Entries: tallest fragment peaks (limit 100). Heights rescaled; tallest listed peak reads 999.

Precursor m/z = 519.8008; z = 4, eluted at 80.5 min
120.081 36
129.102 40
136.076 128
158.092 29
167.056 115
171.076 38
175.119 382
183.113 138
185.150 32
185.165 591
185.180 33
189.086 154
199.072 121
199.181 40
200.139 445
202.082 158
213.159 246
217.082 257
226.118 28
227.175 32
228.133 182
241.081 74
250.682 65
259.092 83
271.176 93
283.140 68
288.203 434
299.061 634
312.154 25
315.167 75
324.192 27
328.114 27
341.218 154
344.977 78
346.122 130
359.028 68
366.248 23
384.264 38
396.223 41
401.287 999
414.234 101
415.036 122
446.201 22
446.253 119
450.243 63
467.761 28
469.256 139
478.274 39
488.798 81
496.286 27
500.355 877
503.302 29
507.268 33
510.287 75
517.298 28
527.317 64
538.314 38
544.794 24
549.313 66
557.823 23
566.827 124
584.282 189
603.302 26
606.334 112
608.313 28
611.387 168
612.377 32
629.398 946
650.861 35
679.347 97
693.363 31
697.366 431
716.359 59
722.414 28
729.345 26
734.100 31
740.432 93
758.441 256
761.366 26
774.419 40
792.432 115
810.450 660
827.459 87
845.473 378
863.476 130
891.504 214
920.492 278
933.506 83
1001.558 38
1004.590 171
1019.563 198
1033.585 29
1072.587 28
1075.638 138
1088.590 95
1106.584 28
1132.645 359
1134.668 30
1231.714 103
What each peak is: 175.12 = y1 +R, 288.20 = y2 +L, 401.29 = y3 +L, 500.36 = y4 +V, 250.68 = y4^2, 629.40 = y5 +E, 758.44 = y6 +E, 845.47 = y7 +S, 1001.56 = y9 +GV, 517.30 = y15^3, 213.16 = b2 +LV, 414.23 = b4 +SN, 527.32 = b5 +I, 891.50 = b9, 446.25 = b9^2, 1004.59 = b10 +L, 538.31 = b11^2 +A, 1132.65 = b12 +G, 566.83 = b12^2, 1231.71 = b13 +V, 158.09 = y1-17, 271.18 = y2-17, 384.26 = y3-17, 611.39 = y5-18, 612.38 = y5-17, 740.43 = y6-18, 827.46 = y7-18, 396.22 = b4-18, 510.29 = b5-17, 557.82 = b12-18^2, 185.17 = a2, 189.09 = int. SE-28, 199.07 = int. SE-18, 199.18 = int. LL-28, 200.14 = int. NI-28, 202.08 = int. SN, 217.08 = int. SE, 227.18 = int. LL, 228.13 = int. NI, 241.08 = int. EE-18, 259.09 = int. EE, 315.17 = int. SNI, 328.11 = int. SEE-18, 341.22 = int. LAGV, 346.12 = int. SEE
Peptide call: LVSNIVGHALAGVSEEVLLR (99%)
Mods: none
Elemental formula: C92H158N26O28
Monoisotopic mass: 2075.1739 Da
Mass error: +0.1 ppm
Bonds covered: 14 of 19
Residues the ladder does not order: L1-V2, S3-N4, V6-A9

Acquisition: The protease here was trypsin. Note that the data were acquired on Q Exactive with HCD fragmentation.